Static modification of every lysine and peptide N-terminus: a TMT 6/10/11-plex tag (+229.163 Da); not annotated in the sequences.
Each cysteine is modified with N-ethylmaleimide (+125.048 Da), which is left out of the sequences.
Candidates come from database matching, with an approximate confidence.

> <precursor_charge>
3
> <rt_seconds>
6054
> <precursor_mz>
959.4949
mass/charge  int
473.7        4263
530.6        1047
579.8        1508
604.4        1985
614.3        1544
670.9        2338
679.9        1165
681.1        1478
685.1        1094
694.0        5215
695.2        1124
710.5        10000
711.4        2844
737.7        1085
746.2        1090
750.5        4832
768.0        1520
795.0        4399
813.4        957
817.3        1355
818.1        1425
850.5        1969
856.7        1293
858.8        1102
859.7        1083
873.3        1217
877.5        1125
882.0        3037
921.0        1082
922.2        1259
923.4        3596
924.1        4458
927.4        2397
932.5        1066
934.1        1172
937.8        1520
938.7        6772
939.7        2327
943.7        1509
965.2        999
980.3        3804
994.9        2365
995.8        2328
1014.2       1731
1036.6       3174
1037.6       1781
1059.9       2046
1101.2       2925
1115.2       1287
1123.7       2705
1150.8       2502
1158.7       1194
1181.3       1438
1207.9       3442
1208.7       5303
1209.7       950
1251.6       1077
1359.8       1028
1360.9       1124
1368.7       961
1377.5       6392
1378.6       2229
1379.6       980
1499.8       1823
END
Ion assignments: b5^2 = 530.6, b7^2 = 694.0, y14^2 = 746.2, b8^2 = 750.5, y8 = 850.5, b10^2 = 856.7, b11^2 = 921.0, b13^2 = 1014.2, y10 = 1036.6, y10 isotope = 1037.6, b5 = 1059.9, b16^2 or b6 = 1158.7, b18^2 = 1251.6, y13 = 1377.5, y13 isotope = 1378.6
Top hit: MKLDIVCIPDEADMGTADSLR, probability 0.99
Mods: only the fixed ones
Chemical formula: C117[13C]8H208N28[15N]2O40S3
Protein match: Translation initiation factor eIF2B subunit gamma (Eif2b3, B1AUN2)
Location: 71-91
Protein's organism: Mus musculus

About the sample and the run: Organism: Mus musculus. The proteins underwent trypsin digestion. The fragmentation method was CID, and the measurements were made on LTQ Orbitrap Velos. MS2 resolution: low (0.5 m/z tolerance).